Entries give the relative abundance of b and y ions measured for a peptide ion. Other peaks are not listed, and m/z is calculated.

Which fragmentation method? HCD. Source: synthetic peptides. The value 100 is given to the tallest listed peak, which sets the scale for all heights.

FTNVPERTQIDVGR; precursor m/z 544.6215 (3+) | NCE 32
175.119	4	y1
249.123	7	b2
331.209	30	y3
363.166	9	b3
446.236	2	y4
472.767	6	y8++
537.289	3	y9++
559.320	2	y5
585.815	100	y10++
635.349	17	y11++
692.371	61	y12++
742.894	23	y13++
788.426	3	y7

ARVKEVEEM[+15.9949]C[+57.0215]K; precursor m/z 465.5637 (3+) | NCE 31
147.113	29	y1
228.146	34	b2
292.679	67	b5++
307.143	59	y2
327.214	28	b3
342.214	51	b6++
406.735	15	b7++
454.179	38	y3
455.309	90	b4
471.256	14	b8++
544.774	10	b9++
583.221	46	y4
584.352	100	b5
624.789	6	b10++
683.420	14	b6
712.264	75	y5
811.332	21	y6
812.462	10	b7
940.375	4	y7
941.505	10	b8

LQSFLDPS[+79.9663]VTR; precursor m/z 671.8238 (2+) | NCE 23
175.119	10	y1
242.150	70	b2
276.167	5	y2
329.182	14	b3
476.250	8	b4
551.252	2	y9++
589.334	10	b5
615.282	9	y10++
639.286	52	y5
704.361	27	b6
754.313	23	y6
867.397	21	y7
1014.466	16	y8
1101.498	100	y9

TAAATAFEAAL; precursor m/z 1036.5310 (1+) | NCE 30
173.092	43	b2
244.129	96	b3
274.176	13	y3
315.166	100	b4
416.214	63	b5
487.251	85	b6
634.320	48	b7
763.362	48	b8
834.399	26	b9
905.436	11	b10

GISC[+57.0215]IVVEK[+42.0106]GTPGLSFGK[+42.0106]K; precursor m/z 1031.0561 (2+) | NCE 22
147.113	4	y1
374.240	12	y3
418.175	3	b4
521.308	12	y4
531.260	11	b5
602.340	7	y11++
608.340	18	y5
630.328	22	b6
729.396	28	b7
858.439	19	b8
875.499	100	y8
946.003	3	y17++
976.546	21	y9
1028.544	33	b9
1033.568	73	y10
1085.566	15	b10
1186.614	54	b11
1203.673	28	y11
1332.716	43	y12
1431.784	33	y13
1453.772	8	b14
1530.853	16	y14
1540.804	3	b15

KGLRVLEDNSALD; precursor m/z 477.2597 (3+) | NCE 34
134.045	100	y1
247.129	53	y2
334.234	5	b6++
398.756	8	b7++
455.309	5	b4
456.269	28	b8++
513.291	61	b9++
554.377	5	b5
556.807	84	b10++
592.325	28	b11++
667.461	8	b6
796.504	9	b7
911.531	11	b8
1025.574	6	b9
1112.606	2	b10
1183.643	5	b11

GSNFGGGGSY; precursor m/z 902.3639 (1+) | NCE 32
145.061	13	b2
182.081	29	y1
259.104	100	b3
269.113	54	y2
326.135	17	y3
383.156	10	y4
406.172	27	b4
440.178	26	y5
463.194	40	b5
497.199	66	y6
520.215	22	b6
577.237	21	b7
634.258	19	b8
644.267	49	y7
721.290	17	b9
758.310	8	y8

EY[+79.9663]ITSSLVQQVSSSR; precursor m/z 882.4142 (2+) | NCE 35
175.119	19	y1
349.183	12	y3
373.080	81	b2
436.215	71	y4
486.164	26	b3
535.283	35	y5
587.211	5	b4
663.342	50	y6
791.401	98	y7
890.469	92	y8
1003.553	49	y9
1090.585	76	y10
1177.617	95	y11
1278.665	100	y12
1391.749	28	y13

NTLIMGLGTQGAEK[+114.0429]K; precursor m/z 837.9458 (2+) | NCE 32
147.113	14	y1
216.098	73	b2
329.182	93	b3
389.251	28	y2
442.266	27	b4
518.293	17	y3
589.330	12	y4
646.352	40	y5
774.410	13	y6
875.458	13	y7
932.480	80	y8
1045.564	22	y9
1102.585	100	y10
1233.626	100	y11
1346.710	44	y12

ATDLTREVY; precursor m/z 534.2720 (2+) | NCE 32
173.092	22	b2
182.081	29	y1
281.150	3	y2
288.119	13	b3
401.203	1	b4
566.293	9	y4
658.352	5	b6
667.341	49	y5
780.425	41	y6
787.394	32	b7
886.463	20	b8
895.452	100	y7
996.500	10	y8

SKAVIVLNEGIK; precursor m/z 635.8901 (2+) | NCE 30
147.113	10	y1
216.134	69	b2
287.171	32	b3
317.218	14	y3
386.240	40	b4
446.261	7	y4
499.324	19	b5
560.304	22	y5
592.374	12	y11++
598.392	9	b6
673.388	36	y6
711.476	4	b7
772.456	80	y7
885.540	100	y8
984.609	57	y9
1011.583	4	b10
1055.646	94	y10

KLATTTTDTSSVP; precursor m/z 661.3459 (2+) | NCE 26
116.071	100	y1
215.139	9	y2
242.186	1	b2
313.223	2	b3
414.271	4	b4
416.724	4	b8++
467.248	24	b9++
510.764	2	b10++
515.319	3	b5
554.280	4	b11++
603.814	3	b12++
616.366	3	b6
717.414	3	b7
832.441	10	b8
933.489	6	b9
1020.521	5	b10
1107.553	28	b11
1206.621	51	b12